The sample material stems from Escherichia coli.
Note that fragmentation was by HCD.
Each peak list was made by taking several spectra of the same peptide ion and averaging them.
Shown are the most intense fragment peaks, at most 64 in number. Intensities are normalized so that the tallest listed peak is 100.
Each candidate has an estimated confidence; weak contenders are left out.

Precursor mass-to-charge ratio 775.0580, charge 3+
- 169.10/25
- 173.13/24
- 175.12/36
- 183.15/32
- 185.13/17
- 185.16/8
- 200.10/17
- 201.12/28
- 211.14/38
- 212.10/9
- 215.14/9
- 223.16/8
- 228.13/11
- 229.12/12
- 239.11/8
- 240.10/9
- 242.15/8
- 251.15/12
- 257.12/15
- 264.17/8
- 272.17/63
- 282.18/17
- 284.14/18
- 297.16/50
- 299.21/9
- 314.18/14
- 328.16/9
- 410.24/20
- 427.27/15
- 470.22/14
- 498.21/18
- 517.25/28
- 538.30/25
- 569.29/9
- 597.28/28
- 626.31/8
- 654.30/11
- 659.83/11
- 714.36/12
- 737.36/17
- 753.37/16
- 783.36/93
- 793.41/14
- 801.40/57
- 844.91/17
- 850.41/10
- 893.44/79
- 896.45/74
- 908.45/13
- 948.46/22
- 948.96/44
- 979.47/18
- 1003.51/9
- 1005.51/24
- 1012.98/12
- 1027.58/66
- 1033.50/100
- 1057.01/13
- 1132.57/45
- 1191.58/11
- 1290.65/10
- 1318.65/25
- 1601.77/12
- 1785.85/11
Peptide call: LPAQQPSPWWVHLWVC[Carbamidomethyl]YR
ID confidence: 0.99
Modified residues: carbamidomethylation on C16; Chemical formula: C112H155N29O24S; Theoretical neutral mass: 2322.1520 Da; Intensity explained: 74%; Cleavages seen: 15 of 17; From protein: Magnesium-transporting ATPase, P-type 1 (mgtA, P0ABB8); Protein positions: 81-98
Fragment ions: y7 = 1033.50, y5 = 783.36, y13(2+) = 893.44, y6 = 896.45, y11(2+) = 801.40, int(PAQ) = 297.16, y8 = 1132.57, y14-17(2+) = 948.96, b2 = 211.14, y1 = 175.12, a2 = 183.15, y7(2+) = 517.25, y4 = 597.28, y9 = 1318.65, b5 = 538.30, int(PA) = 169.10, b9 = 1005.51, y14-18(2+) = 948.46, b4 = 410.24, int(PW) = 284.14, y3 = 498.21, b3 = 282.18, y12(2+) = 844.91, y17(3+) = 737.36, int(AQ) = 200.10, int(PSPWWV) = 753.37, int(QQ) = 257.12, int(PWW) = 470.22, y16(2+) = 1057.01, y15-17(2+) = 1012.98, y11 = 1601.77, int(HL) = 251.15, b12(2+) = 714.36, y13 = 1785.85, y9(2+) = 659.83, int(PSPWW) = 654.30, b11 = 1290.65, int(AQQ) = 328.16, int(PWWV) = 569.29, int(HL-28) = 223.16, b3-18 = 264.17